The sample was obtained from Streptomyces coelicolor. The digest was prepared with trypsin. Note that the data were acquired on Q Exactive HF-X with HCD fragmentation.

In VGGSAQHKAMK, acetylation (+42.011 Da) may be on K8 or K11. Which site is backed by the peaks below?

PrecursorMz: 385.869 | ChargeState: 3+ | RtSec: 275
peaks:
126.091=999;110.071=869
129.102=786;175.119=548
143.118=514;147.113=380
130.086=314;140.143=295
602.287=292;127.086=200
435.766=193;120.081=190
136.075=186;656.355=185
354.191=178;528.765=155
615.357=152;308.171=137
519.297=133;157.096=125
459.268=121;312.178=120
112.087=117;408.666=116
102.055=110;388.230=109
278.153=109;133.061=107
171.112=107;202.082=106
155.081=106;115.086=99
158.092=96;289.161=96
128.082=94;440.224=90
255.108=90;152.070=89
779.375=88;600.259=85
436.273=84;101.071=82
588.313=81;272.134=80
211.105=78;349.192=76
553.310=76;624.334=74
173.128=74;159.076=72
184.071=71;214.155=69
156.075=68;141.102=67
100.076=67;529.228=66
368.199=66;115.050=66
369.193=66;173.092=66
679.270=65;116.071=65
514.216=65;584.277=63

VGGSAQHK[Acetyl]AMK, with K8 as the site. Ion(s) y1 at 147.113, y2 at 278.153 and y3 at 349.192: match for K8, no match for K11.

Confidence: 0.99
Matched peaks: imm. Q = 101.071, imm. H = 110.071, imm. K(ac)-NH3 = 126.091, a2 = 129.102, y1-NH3 = 130.086, imm. K(ac) = 143.118, y1 = 147.113, b2 = 157.096, internal-GGS-H2O = 184.071, internal-GGS = 202.082, y2 = 278.153, y3 = 349.192, y4 = 519.297, y10 2+ = 528.765, y5 = 656.355